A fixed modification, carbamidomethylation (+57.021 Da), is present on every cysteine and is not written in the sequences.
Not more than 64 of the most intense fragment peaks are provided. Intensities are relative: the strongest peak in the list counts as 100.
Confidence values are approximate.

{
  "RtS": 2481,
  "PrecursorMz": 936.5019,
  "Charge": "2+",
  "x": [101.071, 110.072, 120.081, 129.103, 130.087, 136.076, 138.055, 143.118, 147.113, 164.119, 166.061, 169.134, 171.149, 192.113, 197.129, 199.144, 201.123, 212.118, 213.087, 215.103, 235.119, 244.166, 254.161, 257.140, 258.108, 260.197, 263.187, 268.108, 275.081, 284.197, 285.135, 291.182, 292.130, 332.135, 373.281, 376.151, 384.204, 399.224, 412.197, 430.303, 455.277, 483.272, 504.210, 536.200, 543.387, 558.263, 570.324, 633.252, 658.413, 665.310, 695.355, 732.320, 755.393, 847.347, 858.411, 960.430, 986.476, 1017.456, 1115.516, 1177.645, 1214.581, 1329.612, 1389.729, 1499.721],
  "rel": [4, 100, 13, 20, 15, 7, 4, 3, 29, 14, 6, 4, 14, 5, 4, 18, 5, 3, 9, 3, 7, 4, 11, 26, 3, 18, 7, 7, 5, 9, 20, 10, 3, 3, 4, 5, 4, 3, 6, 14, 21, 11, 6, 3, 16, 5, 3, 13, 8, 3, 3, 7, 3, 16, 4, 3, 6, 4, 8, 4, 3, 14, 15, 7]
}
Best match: VVFHPDYQEVDIGLIK - almost certain
Modified residues: none | Elemental formula: C88H134N20O25 | Error: +3.4 ppm | Share of listed intensity explained: 79% | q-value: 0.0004 | Protein match: Haptoglobin (LOC100067869, F6XWM5) | Position in protein: 196-211 | Species: Equus caballus
Fragment annotation:
- 101.071: imm(Q)
- 110.072: imm(H)
- 120.081: imm(F)
- 129.103: y1-18
- 130.087: y1-17
- 136.076: imm(Y)
- 147.113: y1
- 171.149: a2
- 199.144: b2
- 213.087: internal PD
- 215.103: internal VD
- 235.119: internal HP
- 257.140: internal FH-28
- 258.108: internal QE
- 260.197: y2
- 284.197: internal IGL
- 285.135: internal FH
- 292.130: internal YQ
- 373.281: y3
- 376.151: internal PDY
- 384.204: internal VFH
- 399.224: internal DIGL
- 430.303: y4
- 455.277: a4
- 483.272: b4
- 504.210: internal PDYQ
- 536.200: internal DYQE
- 543.387: y5
- 558.263: b9(2+)
- 633.252: internal PDYQE
- 658.413: y6
- 665.310: b11(2+)
- 695.355: b6
- 732.320: internal PDYQEV
- 858.411: b7
- 986.476: b8
- 1115.516: b9
- 1177.645: y10
- 1214.581: b10
- 1329.612: b11
- 1389.729: y12
- 1499.721: b13

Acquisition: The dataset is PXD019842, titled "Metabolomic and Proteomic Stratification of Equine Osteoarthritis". Origin (species): Equus caballus. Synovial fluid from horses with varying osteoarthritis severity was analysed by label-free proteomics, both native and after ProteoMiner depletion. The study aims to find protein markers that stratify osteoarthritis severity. The sample: material: synovial fluid; extract: native (no depletion). The digestion used trypsin. The data come from Q Exactive.